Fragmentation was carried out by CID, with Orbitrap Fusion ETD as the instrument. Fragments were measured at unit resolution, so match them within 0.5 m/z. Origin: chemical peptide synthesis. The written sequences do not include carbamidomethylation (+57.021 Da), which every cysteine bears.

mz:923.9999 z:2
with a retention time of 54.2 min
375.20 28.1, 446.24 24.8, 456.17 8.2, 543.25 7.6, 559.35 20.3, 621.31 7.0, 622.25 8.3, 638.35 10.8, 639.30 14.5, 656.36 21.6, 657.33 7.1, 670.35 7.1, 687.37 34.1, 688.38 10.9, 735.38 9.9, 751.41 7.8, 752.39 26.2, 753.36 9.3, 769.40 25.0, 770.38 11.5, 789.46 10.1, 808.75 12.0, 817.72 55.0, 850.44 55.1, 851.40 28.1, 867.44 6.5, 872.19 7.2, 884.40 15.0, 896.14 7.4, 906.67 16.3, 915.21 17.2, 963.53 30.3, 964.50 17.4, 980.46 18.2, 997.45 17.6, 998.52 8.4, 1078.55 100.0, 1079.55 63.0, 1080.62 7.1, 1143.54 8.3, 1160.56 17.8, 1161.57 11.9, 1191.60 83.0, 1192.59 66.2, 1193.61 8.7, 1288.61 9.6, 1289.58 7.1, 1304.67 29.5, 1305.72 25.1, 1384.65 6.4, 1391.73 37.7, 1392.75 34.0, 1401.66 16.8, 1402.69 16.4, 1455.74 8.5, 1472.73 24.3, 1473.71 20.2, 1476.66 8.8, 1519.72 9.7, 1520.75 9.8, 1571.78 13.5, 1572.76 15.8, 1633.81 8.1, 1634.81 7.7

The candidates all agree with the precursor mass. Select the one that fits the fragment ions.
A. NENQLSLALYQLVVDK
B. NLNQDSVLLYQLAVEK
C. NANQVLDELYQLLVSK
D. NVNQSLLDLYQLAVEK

The peptide is NVNQSLLDLYQLAVEK (D).

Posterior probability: 0.99
Explained peaks: 1078.55 is y9, 1191.60 is y10, 1192.59 is y10 iso1, 1079.55 is y9 iso1, 850.44 is y7, 817.72 is y14^2+, 1391.73 is y12, 687.37 is y6, 1392.75 is y12 iso1, 963.53 is y8, 1304.67 is y11, 375.20 is y3, 851.40 is y7 iso1, 752.39 is b7-NH3, 1305.72 is y11 iso1, 769.40 is b7, 446.24 is y4, 1472.73 is b13, 656.36 is b6, 559.35 is y5, 1473.71 is b13 iso1, 980.46 is b9-NH3, 1160.56 is b10, 997.45 is b9, 964.50 is y8 iso1, 915.21 is prec-H2O^2+, 1401.66 is b12, 1402.69 is b12 iso1, 1572.76 is b14 iso1, 884.40 is b8, 639.30 is b6-NH3, 1571.78 is b14, 1161.57 is b10 iso1, 770.38 is b7 iso1, 688.38 is y6 iso1, 638.35 is b6-H2O, 1520.75 is y13 iso1, 1519.72 is y13, 1288.61 is b11, 753.36 is b7-NH3 iso1, 1455.74 is b13-NH3, 998.52 is b9 iso1, 1143.54 is b10-NH3, 456.17 is b4, 1633.81 is y14, 751.41 is b7-H2O, 1634.81 is y14 iso1, 543.25 is b5, 670.35 is y6-NH3, 1289.58 is b11 iso1, 657.33 is b6 iso1, 867.44 is b8-NH3, 1384.65 is b12-NH3